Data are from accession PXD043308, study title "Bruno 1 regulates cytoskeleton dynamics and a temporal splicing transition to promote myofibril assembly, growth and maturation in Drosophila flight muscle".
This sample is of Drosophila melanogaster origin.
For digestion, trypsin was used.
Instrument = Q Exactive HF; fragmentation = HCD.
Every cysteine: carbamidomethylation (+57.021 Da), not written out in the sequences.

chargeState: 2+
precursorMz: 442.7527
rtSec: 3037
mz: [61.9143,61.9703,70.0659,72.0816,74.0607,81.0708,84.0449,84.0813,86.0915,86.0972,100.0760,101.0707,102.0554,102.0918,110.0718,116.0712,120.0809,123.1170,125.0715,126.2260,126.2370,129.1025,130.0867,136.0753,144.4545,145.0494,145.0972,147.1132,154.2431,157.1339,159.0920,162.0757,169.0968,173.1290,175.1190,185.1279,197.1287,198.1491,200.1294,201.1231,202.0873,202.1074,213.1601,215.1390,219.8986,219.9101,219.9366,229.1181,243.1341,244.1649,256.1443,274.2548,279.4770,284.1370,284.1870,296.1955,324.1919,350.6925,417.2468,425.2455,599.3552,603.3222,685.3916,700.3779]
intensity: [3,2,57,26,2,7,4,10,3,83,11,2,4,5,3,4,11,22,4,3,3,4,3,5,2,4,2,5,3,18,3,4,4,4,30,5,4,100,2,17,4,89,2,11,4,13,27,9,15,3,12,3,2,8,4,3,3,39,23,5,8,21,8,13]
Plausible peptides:
1. IAPWLER (prob. 0.85)
2. other (prob. 0.15)
Mods: none
Elemental formula: C42H65N11O10
Calculated mass: 883.4916 Da
Error: -0.8 ppm
Share of listed intensity explained: 37%
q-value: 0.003
Taxon: Drosophila melanogaster
Marked peaks: 70.0659 is immonium P; 84.0449 is immonium E-H2O; 86.0972 is immonium L/I; 102.0554 is immonium E; 157.1339 is a2; 159.0920 is immonium W; 175.1190 is y1; 185.1279 is b2; 350.6925 is y5++; 417.2468 is y3; 603.3222 is y4; 700.3779 is y5